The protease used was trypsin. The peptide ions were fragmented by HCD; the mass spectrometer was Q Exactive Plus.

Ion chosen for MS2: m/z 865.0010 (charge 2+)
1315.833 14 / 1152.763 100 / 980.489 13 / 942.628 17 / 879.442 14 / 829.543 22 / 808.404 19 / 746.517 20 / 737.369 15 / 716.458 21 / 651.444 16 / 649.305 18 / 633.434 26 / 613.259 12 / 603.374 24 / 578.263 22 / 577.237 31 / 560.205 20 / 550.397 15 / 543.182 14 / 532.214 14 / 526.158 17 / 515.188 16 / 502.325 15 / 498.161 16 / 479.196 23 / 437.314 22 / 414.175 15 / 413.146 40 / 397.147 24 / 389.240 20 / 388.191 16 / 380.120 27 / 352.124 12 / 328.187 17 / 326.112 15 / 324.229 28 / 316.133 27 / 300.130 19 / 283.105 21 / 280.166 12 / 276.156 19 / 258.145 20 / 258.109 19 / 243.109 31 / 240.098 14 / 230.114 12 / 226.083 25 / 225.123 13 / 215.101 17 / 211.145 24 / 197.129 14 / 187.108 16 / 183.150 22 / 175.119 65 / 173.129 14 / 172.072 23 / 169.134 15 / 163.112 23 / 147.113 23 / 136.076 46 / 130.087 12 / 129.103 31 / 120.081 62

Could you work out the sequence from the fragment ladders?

Converting the precursor at m/z 865.0010 (2+) to neutral mass gives 1727.987 Da.

Here is the y series, read from the C-terminus and starting from water plus a proton (19.018):
y1 147.113: +128.095 = K
y2 276.156: +129.043 = E
y3 389.240: +113.084 = L/I
y4 502.325: +113.085 = L/I
y5 603.374: +101.049 = T
y6 716.458: +113.084 = L/I
y7 829.543: +113.085 = L/I
y8 942.628: +113.085 = L/I
y10 1152.763: +210.135 = possibly L/I + P (order not shown)
y11 1315.833: +163.070 = Y
End of the y ladder to MH+: 413.16 = a gap, not read here

For the b series, read from the N-terminus and start from a proton (1.007):
b2 172.072: +171.065 = possibly G + N (order not shown)
b3 300.130: +128.058 = Q
b4 414.175: +114.045 = N
b5 577.237: +163.062 = Y

The steps fix [171.065 Da]QNY[210.135 Da]LLLTLLEK, where a mass stands for residues that they leave open. Each L may be isoleucine.

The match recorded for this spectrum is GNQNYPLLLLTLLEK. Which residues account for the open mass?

171.065 = GN (calculated 171.064)
210.135 = PL (calculated 210.137)
Its calculated mass is 1727.982 Da, and the precursor gives 1727.987.

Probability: 0.99
Ion assignments: 147.113 y1+, 276.156 y2+, 389.240 y3+, 502.325 y4+, 603.374 y5+, 716.458 y6+, 829.543 y7+, 942.628 y8+, 1152.763 y10+, 1315.833 y11+, 172.072 b2+, 300.130 b3+, 414.175 b4+, 577.237 b5+, 129.103 y1-H2O+, 130.087 y1-NH3+, 258.145 y2-H2O+, 283.105 b3-NH3+, 397.147 b4-NH3+, 324.229 int(PLL), 437.314 int(PLLL), 550.397 int(PLLLL), 651.444 int(PLLLLT), 136.076 imm Y